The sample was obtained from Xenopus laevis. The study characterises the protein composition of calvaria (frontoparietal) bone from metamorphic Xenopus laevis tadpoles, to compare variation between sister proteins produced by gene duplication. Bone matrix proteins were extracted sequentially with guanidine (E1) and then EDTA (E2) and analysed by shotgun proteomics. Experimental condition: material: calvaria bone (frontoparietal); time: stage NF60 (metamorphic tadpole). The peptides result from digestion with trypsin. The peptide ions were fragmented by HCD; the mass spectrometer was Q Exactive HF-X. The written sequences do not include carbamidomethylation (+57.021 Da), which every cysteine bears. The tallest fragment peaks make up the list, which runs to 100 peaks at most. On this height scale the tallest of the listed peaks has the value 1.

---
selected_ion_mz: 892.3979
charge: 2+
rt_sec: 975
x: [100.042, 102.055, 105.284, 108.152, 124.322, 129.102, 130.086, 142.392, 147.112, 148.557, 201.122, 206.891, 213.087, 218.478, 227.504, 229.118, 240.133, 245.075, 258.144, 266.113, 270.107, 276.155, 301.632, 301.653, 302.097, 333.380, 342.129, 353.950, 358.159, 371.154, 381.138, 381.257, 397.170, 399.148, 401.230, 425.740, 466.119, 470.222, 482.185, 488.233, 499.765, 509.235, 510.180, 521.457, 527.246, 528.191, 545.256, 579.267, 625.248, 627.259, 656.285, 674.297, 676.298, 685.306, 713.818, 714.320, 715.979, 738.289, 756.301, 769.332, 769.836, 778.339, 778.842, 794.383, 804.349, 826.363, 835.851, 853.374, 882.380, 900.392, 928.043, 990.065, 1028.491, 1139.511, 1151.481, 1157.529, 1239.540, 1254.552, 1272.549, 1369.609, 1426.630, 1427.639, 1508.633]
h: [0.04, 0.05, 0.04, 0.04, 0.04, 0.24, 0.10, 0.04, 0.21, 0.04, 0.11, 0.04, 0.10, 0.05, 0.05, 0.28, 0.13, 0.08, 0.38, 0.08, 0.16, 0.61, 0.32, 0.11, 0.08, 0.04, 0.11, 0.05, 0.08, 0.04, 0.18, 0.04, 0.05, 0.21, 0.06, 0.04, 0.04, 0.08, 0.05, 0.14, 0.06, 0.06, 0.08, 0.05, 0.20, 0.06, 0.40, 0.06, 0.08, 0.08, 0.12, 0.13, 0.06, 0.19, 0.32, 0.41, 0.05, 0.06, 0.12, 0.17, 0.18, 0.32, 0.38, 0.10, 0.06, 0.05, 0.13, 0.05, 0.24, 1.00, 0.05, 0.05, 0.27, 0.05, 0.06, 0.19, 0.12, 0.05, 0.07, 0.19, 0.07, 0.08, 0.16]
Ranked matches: {"LDEGPDEKPEEGPDEK": "very high"}
Mass error: +0.9 ppm
Species: Xenopus laevis
Precursor neutral mass: 1782.781 Da
Order not shown by the fragments: P9-E10, P13-D14
Fragment matches: y8 (900.392) | y2 (276.155) | y13²⁺ M+1 (714.320) | y5 (545.256) | y14²⁺ M+1 (778.842) | y2-H2O (258.144) | y14²⁺ (778.339) | y13²⁺ (713.818) | b2 (229.118) | y9 (1028.491) | y1-H2O (129.102) | y8-H2O (882.380) | y1 (147.112) | int. DEGP (399.148) | y5-H2O (527.246) | y10 (1157.529) | y12²⁺ (685.306) | y12 (1369.609) | y14-H2O²⁺ M+1 (769.836) | y14-H2O²⁺ (769.332) | b14 (1508.633) | int. GPD (270.107) | y4 (488.233) | y15²⁺ (835.851) | y6 (674.297) | y6-H2O (656.285) | b7 (756.301) | b11 (1239.540) | int. PDE (342.129) | a2 (201.122) | y1-NH3 (130.086) | int. PD (213.087) | b3 (358.159) | int. DEG (302.097) | b6 (627.259) | int. PEEGPD (625.248) | int. DE (245.075) | y4-H2O (470.222) | y13 M+1 (1427.639) | y11 (1272.549) | y13 (1426.630) | y10²⁺ (579.267) | b7-H2O (738.289) | y12-H2O²⁺ (676.298) | y11-H2O (1254.552) | y10-H2O (1139.511) | immonium E (102.055) | b4-H2O (397.170)